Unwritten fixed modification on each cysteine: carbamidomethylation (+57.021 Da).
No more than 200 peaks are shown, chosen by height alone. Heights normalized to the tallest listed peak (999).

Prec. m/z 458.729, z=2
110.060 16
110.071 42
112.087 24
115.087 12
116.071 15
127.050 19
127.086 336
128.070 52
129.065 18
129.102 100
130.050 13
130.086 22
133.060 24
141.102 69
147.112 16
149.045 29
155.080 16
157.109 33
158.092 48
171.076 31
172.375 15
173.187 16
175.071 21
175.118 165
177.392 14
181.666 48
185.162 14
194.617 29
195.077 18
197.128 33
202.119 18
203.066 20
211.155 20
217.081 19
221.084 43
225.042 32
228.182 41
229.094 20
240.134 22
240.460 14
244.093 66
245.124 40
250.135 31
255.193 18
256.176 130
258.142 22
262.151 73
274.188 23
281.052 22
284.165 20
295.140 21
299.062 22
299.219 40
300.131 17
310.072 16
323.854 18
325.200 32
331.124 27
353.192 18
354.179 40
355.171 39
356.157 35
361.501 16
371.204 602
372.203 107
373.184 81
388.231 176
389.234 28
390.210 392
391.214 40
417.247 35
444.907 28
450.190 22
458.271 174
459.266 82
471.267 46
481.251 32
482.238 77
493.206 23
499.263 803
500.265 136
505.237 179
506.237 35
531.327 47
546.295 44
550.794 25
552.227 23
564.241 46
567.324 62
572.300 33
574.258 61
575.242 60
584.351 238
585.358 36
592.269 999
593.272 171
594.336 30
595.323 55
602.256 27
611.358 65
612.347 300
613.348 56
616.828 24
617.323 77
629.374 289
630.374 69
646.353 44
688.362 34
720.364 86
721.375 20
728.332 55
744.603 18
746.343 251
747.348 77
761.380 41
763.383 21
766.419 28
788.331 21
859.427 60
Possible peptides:
#1 NNAAEIER, fairly high, 90%
Mods: none
Molecular formula: C36H61N13O15
Calculated monoisotopic mass: 915.4410 Da
Protein match: Possible epoxide hydrolase EphE (Epoxide hydratase) (Arene-oxide hydratase) (ephE, I6YCQ4)
Residues: 192-199
Organism: Mycobacterium tuberculosis
Precursor neutral mass: 915.443 Da
Residues whose order the peaks leave open: I6-E7
Peak identities:
R-NH3 immonium	112.09
y1-H2O+	157.11
y1-NH3+	158.09
y1+	175.12
b2+	229.09
b3+	300.13
y3+	417.25
y4+	546.30
y5+	617.32
y6+	688.36

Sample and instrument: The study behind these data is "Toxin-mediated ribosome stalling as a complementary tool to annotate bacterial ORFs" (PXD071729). Species: Mycobacterium tuberculosis H37Rv. Cleaved with trypsin. Acquisition instrument: Orbitrap Eclipse.